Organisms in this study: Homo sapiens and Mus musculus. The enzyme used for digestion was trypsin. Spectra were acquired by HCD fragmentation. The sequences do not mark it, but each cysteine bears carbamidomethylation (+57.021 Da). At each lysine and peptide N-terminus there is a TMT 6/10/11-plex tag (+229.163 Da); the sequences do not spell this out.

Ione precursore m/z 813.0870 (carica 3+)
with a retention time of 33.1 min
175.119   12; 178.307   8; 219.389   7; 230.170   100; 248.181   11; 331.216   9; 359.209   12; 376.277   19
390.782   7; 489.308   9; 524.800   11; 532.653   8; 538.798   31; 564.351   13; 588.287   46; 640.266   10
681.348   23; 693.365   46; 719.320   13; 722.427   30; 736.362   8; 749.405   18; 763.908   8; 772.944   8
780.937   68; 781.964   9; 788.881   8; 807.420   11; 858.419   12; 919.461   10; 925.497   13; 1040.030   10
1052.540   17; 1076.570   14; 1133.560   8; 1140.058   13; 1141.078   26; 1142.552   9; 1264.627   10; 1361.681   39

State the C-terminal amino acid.
It is lysine (K).

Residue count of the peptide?
16 residues long.

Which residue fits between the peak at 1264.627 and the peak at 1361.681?
gap=97.054; residue=proline (P); residue mass=97.053

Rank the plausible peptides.
ENDMKPPDNTDSASTK
Est. probability: 0.99

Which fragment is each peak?
230.170 [intact tag] | 331.216 [a1] | 359.209 [b1] | 376.277 [y1] | 489.308 [int MK] | 538.798 [b5 2+] | 564.351 [y3] | 588.287 [b3] | 681.348 [y11 2+] | 693.365 [b8 2+] | 719.320 [b4] | 722.427 [y5] | 807.420 [precursor-NH3 3+] | 858.419 [b11 2+] | 925.497 [y13 2+] | 1040.030 [y15 2+] | 1052.540 [y8] | 1076.570 [b5] | 1264.627 [y10] | 1361.681 [y11]